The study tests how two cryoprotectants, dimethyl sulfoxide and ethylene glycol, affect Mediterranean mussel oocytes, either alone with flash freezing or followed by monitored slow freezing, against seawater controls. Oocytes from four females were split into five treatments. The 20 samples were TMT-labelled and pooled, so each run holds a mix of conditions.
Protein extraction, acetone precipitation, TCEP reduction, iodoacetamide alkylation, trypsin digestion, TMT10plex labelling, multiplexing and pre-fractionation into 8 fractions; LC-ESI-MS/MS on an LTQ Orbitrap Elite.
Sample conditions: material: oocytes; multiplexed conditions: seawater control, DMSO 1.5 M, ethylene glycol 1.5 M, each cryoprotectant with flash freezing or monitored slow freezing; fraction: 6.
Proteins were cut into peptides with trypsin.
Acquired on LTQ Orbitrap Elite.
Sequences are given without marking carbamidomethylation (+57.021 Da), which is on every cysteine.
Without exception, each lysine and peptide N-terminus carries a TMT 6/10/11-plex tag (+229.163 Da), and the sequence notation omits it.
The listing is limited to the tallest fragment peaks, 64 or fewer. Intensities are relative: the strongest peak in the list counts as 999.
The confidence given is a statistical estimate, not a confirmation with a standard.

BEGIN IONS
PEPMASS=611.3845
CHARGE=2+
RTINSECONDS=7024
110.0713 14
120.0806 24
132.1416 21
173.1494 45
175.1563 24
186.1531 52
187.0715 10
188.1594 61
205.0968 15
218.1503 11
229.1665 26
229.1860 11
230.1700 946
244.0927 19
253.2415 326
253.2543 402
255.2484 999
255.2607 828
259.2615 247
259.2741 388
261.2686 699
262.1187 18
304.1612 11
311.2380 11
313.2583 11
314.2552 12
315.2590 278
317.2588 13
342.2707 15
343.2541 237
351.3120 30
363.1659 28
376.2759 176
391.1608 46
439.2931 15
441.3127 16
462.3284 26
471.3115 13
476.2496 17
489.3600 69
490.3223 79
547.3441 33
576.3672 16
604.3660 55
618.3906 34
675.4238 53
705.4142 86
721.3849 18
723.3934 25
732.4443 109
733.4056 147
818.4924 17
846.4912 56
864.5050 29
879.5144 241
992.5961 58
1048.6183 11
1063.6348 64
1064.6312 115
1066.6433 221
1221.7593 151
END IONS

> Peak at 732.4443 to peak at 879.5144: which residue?
The separation is 147.0701, consistent with phenylalanine (F) at residue mass 147.0684.

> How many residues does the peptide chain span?
Length: 7 residues.

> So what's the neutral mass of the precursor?
Mass (neutral) 1220.754 Da, computed as (m/z − 1.00728) × 2.

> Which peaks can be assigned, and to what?
376.2759: y1
489.3600: y2
675.4238: y4
732.4443: y5
879.5144: y6
343.2541: b1
490.3223: b2
547.3441: b3
604.3660: b4
733.4056: b5
846.4912: b6
315.2590: a1
462.3284: a2
576.3672: a4
705.4142: a5
818.4924: a6
1221.7593: precursor
244.0927: internal GGE
262.1187: internal FGG
391.1608: internal FGGE
120.0806: imm F
230.1700: tag ion

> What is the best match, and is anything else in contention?
IFGGEIK
P(correct): 99%

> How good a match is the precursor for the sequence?
Calculated m/z: 611.3840; error: +0.8 ppm.

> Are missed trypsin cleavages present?
It has none.

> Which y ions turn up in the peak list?
y1, y2, y4, y5 and y6.

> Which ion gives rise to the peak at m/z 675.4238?
The annotation at m/z 675.4238 is y4, which stands for the last 4 residues (GEIK), charge 1+.